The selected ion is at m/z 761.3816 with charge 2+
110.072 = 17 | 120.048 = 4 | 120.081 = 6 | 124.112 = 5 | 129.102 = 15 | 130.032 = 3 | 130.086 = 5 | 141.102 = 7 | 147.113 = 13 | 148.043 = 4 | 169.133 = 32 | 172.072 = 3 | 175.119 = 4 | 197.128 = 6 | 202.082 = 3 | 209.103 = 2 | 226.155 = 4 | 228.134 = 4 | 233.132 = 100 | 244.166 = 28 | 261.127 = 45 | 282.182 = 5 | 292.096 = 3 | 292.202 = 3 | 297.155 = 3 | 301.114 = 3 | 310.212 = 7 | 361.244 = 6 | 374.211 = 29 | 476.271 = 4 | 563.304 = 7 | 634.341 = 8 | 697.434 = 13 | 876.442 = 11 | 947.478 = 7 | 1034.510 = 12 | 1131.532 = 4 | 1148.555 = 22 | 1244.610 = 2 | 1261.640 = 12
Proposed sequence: M[Oxidation]IINSANQASDTLK
Probability: 0.99
Could also be: n/a
Formula: C62H108N18O24S
Mass error: -1.2 ppm
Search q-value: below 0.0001
Protein match: Iron ion ABC transporter, periplasmic component (VSAL_p320_27, B6ET68)
Neutral mass: 1520.749 Da
Annotated peaks: 147.113 is y1; 361.244 is y3; 476.271 is y4; 563.304 is y5; 634.341 is y6; 876.442 is y8; 947.478 is y9; 1034.510 is y10; 1148.555 is y11; 1261.640 is y12; 261.127 is b2; 374.211 is b3; 129.102 is y1-H2O; 130.086 is y1-NH3; 1131.532 is y11-NH3; 1244.610 is y12-NH3; 197.128 is b2-CH4SO; 310.212 is b3-CH4SO; 120.048 is a1; 233.132 is a2; 202.082 is internal NS; 228.134 is internal IN

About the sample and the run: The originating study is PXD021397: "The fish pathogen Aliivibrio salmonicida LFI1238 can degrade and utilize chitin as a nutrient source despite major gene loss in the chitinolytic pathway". The specimen is from Aliivibrio salmonicida LFI1238. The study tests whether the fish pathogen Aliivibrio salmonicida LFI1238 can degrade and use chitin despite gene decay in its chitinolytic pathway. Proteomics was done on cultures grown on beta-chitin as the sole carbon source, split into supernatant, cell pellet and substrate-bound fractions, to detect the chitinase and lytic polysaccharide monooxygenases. Sample details: strain: LFI1238; medium: minimal medium with 1% beta-chitin as sole carbon source; time: mid-exponential phase. Digest: trypsin. Fragmentation was carried out by HCD, with Q Exactive as the instrument.